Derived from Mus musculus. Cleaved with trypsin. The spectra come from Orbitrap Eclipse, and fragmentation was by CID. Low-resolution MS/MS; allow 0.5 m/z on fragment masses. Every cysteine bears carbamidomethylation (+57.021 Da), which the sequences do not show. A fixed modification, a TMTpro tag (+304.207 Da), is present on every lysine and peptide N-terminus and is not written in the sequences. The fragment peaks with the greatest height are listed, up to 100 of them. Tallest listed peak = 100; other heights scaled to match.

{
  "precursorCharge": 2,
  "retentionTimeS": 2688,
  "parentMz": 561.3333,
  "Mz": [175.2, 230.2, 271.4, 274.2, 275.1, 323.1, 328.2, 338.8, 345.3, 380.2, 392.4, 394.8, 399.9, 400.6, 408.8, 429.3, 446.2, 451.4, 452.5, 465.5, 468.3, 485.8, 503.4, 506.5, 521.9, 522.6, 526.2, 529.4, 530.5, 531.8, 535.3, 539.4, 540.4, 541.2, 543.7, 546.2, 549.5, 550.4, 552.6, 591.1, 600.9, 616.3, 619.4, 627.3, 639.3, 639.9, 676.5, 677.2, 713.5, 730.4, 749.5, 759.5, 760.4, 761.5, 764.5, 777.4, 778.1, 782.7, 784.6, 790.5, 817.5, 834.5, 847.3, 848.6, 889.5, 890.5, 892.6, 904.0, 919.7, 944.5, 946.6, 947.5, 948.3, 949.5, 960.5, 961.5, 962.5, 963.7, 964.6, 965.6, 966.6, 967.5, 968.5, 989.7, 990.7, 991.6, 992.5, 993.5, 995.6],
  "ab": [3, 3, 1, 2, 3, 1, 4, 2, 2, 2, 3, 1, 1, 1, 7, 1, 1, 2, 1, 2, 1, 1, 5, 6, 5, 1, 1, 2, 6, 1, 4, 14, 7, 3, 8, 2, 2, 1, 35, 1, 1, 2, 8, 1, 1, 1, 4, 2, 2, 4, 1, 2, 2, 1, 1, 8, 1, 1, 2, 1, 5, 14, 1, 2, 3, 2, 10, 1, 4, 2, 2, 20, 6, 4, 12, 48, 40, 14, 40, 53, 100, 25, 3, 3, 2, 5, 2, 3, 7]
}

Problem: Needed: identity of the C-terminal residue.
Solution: Arginine [R].

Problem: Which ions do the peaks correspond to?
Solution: 175.2 [y1 +R] | 503.4 [y5] | 616.3 [y6 +L] | 730.4 [y7 +N] | 392.4 [b1 +S] | 506.5 [b2 +N] | 619.4 [b3 +L] | 676.5 [b4 +G] | 777.4 [b5 +T] | 834.5 [b6 +G] | 947.5 [b7 +L] | 328.2 [y3-17] | 817.5 [b6-17] | 552.6 [prec-18^2]

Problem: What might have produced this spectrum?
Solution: SNLGTGLR (confidence 99%)

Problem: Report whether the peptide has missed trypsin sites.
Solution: No missed sites.